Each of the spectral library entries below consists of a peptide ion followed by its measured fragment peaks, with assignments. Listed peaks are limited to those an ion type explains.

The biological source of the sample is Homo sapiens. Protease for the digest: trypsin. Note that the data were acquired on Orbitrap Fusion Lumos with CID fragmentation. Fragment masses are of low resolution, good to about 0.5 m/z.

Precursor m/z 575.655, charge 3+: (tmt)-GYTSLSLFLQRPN
{230.07, 16} [y2] {314.19, 2} [y5²⁺] {386.16, 20} [y3] {387.87, 5} [y6²⁺] {410.70, 6} [b6-H2O²⁺]
{467.22, 25} [b7-H2O²⁺] {476.34, 10} [b7²⁺] {514.29, 26} [y4] {523.27, 3} [a3] {549.85, 45} [b8²⁺]
{606.40, 33} [b9²⁺] {627.42, 17} [y5] {748.45, 100} [b11²⁺] {751.51, 3} [b5] {757.40, 5} [y6-NH3]
{774.44, 19} [y6] {775.54, 3} [y6 isotope] {820.47, 5} [b6-H2O] {838.49, 4} [b6] {951.60, 12} [b7]
{1098.60, 3} [b8]
How sure: secure

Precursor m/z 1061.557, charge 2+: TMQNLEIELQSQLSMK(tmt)
{376.24, 46} [y1] {475.17, 17} [b4] {507.38, 65} [y2] {588.27, 23} [b5] {594.37, 66} [y3]
{689.37, 17} [a6] {707.52, 58} [y4] {717.40, 58} [b6] {830.43, 56} [b7] {835.39, 30} [y5]
{904.58, 21} [y6-H2O] {922.52, 71} [y6] {959.50, 51} [b8] {1050.68, 22} [y7] {1072.53, 47} [b9]
{1163.67, 29} [y8] {1269.56, 14} [b11-H2O] {1287.59, 42} [b11] {1292.72, 42} [y9] {1415.55, 15} [b12]
{1528.71, 100} [b13] {1529.64, 22} [b13 isotope] {1615.77, 51} [b14] {1728.83, 18} [b15-H2O]
How sure: secure